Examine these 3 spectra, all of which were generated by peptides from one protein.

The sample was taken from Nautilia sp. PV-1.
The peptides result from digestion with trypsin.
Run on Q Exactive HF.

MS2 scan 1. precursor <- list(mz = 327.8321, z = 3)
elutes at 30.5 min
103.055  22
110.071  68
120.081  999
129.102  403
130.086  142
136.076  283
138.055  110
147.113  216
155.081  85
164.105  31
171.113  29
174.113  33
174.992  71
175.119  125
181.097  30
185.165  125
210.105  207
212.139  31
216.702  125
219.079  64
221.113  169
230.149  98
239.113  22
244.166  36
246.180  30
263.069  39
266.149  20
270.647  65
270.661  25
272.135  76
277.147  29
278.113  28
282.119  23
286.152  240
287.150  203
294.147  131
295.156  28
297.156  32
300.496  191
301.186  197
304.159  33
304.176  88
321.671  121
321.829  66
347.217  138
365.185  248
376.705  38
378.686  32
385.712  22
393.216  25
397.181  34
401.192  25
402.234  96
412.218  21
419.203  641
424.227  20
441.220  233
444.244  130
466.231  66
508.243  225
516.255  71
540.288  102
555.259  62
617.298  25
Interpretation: FRDPTAM(ox)K
Confidence: 0.99
Interpreted peaks: 120.081 is immonium F | 129.102 is y1-H2O | 130.086 is y1-NH3 | 147.113 is y1 | 210.105 is b3(2+) | 219.079 is internal AM(ox) | 230.149 is y2-CH4SO | 272.135 is internal RD | 287.150 is b2-NH3 | 294.147 is y2 | 301.186 is y3-CH4SO | 304.176 is b2 | 321.829 is prec-H2O(3+) | 365.185 is y3 | 401.192 is b3-H2O | 402.234 is y4-CH4SO | 419.203 is b3 | 466.231 is y4 | 516.255 is b4 | 617.298 is b5

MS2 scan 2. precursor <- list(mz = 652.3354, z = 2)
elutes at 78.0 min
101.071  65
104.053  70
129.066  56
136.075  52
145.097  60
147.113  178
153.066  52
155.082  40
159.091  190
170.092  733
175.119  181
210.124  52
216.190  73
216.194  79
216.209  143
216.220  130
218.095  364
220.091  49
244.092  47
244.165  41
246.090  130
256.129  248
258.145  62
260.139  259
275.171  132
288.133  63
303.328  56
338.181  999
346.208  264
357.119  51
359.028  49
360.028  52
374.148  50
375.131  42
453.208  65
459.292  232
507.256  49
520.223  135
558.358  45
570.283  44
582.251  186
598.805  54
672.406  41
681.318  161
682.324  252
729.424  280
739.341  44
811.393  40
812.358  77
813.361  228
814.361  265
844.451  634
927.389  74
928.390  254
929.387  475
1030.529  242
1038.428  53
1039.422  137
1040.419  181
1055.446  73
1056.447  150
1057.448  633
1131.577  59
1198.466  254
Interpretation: ATTWDGNVLAQK
Confidence: 0.99
Interpreted peaks: 101.071 is immonium Q | 145.097 is a2 | 147.113 is y1 | 155.082 is b2-H2O | 159.091 is immonium W | 256.129 is b3-H2O | 258.145 is y2-NH3 | 275.171 is y2 | 346.208 is y3 | 459.292 is y4 | 507.256 is y9-NH3(2+) | 558.358 is y5 | 672.406 is y6 | 729.424 is y7 | 844.451 is y8 | 1030.529 is y9 | 1131.577 is y10
Further peaks fit a co-eluting peptide: NMQDMVEDYR [z=2] - 175.119 is y1 | 246.090 is b2 | 338.181 is y2 | 374.148 is b3 | 453.208 is y3 | 582.251 is y4 | 681.318 is y5 | 812.358 is y6 | 927.389 is y7 | 1055.446 is y8

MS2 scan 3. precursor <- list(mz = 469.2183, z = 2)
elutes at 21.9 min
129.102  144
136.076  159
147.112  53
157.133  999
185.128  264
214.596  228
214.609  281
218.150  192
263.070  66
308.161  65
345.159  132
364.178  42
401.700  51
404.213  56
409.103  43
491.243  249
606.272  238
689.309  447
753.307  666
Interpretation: AIM(ox)DSGEAK
Confidence: 0.99
Interpreted peaks: 129.102 is y1-H2O | 147.112 is y1 | 157.133 is a2 | 185.128 is b2 | 218.150 is y2 | 263.070 is internal M(ox)D | 404.213 is y4 | 491.243 is y5 | 606.272 is y6 | 689.309 is y7-CH4SO | 753.307 is y7

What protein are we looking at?
Hydrogenase expression/formation protein HypD (hypD, B9L934, Nautilia profundicola).

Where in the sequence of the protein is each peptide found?
FRDPTAMK (13-20), AIMDSGEAK (186-194), ATTWDGNVLAQK (259-270).

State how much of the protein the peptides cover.
The coverage comes to 29 of 372 residues, or 8%.